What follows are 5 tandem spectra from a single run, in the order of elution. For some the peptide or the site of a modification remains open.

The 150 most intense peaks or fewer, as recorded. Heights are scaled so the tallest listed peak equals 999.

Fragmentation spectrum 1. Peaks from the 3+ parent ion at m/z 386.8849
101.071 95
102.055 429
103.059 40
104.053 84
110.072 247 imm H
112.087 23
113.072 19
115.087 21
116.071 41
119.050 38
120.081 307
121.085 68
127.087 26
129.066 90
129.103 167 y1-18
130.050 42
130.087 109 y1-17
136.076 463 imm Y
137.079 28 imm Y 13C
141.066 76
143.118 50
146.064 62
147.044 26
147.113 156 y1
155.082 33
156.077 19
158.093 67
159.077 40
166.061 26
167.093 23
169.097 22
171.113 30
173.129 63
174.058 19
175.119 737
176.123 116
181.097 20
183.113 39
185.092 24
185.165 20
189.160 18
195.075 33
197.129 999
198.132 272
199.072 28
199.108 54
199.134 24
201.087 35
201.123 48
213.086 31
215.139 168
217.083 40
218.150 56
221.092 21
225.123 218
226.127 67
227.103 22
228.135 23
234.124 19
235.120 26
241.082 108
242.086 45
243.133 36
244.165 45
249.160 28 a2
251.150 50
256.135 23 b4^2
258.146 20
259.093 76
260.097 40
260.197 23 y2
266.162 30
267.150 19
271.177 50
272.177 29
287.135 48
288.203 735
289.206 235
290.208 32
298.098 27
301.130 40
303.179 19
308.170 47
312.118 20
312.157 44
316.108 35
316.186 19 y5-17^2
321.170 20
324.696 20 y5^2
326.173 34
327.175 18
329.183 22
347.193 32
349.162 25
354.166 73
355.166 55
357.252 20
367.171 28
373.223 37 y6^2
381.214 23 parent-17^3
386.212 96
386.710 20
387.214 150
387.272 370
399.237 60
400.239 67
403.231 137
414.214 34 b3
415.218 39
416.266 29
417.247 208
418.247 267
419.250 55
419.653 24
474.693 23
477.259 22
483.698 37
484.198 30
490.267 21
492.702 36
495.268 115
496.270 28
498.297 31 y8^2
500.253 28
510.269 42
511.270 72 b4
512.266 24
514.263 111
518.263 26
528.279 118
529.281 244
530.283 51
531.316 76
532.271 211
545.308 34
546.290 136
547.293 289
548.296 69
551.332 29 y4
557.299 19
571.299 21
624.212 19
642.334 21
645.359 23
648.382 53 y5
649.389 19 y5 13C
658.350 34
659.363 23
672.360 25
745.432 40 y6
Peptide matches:
1) YLHPPPH[+57.0215]LK (prob. 40%)

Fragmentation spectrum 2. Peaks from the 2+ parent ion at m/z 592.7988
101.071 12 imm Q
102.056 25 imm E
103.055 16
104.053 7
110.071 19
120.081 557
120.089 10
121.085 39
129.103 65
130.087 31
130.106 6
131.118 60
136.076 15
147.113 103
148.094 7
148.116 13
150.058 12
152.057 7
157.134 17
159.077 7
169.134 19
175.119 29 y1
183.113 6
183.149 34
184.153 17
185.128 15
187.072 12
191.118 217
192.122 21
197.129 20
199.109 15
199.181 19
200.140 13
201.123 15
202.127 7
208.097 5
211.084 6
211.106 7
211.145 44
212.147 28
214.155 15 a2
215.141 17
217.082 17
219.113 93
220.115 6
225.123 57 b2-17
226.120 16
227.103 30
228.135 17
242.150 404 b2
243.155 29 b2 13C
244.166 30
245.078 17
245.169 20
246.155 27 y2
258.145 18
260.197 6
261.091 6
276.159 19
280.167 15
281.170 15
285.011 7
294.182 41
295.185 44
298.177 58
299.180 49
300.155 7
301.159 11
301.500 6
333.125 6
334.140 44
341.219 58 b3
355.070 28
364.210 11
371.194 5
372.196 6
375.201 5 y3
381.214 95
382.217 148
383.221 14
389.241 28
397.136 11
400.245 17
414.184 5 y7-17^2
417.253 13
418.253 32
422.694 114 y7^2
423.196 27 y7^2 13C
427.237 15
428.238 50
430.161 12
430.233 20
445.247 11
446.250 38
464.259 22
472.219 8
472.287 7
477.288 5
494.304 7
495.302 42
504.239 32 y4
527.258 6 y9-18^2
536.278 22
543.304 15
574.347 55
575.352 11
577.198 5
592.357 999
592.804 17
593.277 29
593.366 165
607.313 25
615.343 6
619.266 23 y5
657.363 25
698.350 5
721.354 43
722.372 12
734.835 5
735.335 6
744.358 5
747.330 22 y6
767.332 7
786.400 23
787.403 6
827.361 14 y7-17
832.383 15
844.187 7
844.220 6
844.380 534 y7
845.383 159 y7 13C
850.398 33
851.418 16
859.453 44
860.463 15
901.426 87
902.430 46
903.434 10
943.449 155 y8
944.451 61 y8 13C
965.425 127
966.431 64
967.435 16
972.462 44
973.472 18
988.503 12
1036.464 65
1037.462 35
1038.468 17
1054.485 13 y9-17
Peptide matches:
1) IQVPQDEEAR (prob. 99%)
Elemental formula: C49H81N15O19
Residues the ladder does not order: I1-Q2

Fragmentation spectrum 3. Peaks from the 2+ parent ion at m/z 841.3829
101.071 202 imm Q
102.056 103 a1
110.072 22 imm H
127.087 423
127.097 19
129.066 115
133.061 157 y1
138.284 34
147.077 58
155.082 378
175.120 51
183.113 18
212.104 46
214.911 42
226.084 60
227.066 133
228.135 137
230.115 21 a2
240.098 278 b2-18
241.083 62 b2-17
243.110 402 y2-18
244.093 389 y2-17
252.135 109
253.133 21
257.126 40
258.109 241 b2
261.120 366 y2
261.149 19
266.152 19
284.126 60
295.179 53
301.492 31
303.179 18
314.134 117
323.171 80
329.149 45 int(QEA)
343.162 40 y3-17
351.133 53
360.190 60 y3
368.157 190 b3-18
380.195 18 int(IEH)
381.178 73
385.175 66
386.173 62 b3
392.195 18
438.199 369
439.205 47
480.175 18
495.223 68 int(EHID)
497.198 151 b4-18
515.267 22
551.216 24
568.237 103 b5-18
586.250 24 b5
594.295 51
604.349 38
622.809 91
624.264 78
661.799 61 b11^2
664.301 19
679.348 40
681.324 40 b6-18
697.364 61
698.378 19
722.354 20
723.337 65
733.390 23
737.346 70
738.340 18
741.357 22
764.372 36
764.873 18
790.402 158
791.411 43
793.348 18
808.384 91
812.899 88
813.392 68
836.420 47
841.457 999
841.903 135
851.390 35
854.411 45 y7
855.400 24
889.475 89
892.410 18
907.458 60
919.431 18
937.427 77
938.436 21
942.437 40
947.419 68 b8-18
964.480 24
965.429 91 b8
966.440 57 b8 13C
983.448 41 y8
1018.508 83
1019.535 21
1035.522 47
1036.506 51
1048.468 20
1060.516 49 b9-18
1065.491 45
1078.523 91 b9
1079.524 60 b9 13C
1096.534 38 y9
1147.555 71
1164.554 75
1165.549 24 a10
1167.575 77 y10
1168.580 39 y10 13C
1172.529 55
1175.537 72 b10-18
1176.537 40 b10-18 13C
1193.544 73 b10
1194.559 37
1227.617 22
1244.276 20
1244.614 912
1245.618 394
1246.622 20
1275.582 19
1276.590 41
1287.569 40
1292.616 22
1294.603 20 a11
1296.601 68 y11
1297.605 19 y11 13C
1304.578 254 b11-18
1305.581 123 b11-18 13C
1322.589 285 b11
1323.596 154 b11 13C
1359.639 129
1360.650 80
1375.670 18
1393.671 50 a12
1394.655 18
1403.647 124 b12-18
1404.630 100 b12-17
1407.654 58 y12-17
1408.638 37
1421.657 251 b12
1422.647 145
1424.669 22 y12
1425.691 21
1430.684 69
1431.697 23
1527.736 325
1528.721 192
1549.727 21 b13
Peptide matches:
1) EQQEAIEHIDEVQN (prob. 99%)
Elemental formula: C69H108N20O29
Residues the ladder does not order: E1-Q2

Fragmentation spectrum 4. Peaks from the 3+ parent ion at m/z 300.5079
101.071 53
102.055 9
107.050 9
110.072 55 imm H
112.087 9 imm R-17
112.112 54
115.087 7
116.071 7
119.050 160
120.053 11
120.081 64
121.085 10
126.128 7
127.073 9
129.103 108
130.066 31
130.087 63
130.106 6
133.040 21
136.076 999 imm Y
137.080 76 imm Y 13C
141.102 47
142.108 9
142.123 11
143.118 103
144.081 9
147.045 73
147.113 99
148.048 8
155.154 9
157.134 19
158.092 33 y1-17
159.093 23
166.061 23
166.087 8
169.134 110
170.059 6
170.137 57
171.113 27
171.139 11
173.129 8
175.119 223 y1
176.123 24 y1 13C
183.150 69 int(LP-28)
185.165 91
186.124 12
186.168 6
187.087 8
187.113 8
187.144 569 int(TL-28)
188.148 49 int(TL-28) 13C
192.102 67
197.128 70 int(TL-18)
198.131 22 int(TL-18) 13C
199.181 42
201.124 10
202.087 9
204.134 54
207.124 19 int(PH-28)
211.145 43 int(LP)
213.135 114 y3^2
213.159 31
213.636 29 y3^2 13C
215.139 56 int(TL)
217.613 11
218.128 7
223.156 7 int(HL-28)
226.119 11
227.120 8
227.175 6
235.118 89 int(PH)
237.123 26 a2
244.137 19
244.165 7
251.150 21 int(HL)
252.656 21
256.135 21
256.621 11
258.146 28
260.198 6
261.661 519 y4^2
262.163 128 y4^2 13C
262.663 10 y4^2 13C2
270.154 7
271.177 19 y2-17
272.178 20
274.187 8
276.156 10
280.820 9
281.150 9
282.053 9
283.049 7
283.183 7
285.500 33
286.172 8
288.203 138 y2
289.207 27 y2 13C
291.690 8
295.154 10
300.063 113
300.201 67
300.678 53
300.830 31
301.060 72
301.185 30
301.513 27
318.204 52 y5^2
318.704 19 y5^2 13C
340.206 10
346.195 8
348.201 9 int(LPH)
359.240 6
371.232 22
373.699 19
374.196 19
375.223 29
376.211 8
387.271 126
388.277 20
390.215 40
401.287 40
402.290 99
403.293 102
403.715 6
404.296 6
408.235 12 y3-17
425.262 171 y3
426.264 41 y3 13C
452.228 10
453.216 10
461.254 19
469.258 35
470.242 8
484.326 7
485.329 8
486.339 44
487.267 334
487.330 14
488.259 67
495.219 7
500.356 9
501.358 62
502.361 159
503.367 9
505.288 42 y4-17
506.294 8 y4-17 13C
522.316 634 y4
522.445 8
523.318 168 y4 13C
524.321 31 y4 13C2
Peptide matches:
1) YTLPHLR (prob. 99%)
Elemental formula: C42H66N12O10
Residues the ladder does not order: Y1-T2

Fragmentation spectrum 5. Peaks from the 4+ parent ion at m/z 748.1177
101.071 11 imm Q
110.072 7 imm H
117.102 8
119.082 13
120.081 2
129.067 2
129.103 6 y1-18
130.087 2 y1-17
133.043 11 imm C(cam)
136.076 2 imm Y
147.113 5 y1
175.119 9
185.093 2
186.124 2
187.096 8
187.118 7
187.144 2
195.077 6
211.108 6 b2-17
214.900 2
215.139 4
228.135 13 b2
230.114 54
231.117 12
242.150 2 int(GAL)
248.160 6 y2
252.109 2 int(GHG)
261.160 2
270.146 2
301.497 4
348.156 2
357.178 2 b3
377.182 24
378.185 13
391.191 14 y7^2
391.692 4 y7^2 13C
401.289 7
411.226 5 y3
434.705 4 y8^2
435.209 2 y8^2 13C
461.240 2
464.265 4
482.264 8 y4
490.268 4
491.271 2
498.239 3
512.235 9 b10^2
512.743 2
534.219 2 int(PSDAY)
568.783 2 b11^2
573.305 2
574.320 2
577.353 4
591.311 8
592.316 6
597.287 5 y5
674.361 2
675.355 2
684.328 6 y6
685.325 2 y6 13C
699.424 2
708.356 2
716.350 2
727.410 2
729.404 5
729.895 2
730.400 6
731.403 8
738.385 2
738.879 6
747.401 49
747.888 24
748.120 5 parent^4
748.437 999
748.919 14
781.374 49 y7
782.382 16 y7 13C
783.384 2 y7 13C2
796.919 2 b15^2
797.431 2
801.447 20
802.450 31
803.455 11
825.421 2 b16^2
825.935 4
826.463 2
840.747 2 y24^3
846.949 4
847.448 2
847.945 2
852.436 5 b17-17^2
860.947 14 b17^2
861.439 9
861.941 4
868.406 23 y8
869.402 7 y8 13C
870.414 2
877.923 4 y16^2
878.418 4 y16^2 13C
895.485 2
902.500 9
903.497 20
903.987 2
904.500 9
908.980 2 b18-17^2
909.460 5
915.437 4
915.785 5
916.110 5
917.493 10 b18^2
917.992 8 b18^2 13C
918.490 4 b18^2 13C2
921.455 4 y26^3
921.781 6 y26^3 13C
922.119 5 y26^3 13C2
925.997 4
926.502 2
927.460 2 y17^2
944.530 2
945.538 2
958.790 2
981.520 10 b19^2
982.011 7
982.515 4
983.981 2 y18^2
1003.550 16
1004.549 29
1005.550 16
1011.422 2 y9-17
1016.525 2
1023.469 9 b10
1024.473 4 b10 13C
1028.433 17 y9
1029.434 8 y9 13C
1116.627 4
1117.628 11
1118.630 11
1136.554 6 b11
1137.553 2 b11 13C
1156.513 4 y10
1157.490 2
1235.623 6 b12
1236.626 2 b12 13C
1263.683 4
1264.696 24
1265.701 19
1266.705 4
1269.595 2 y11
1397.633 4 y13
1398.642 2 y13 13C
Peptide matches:
1) VQELGHGC[+57.0215]AALVTK[+57.0215]AGALQC[+57.0215]SPSDAYTK (prob. 70%)

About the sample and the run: Proteolysis was carried out with trypsin. Mass spectrometer Q Exactive, fragmentation HCD.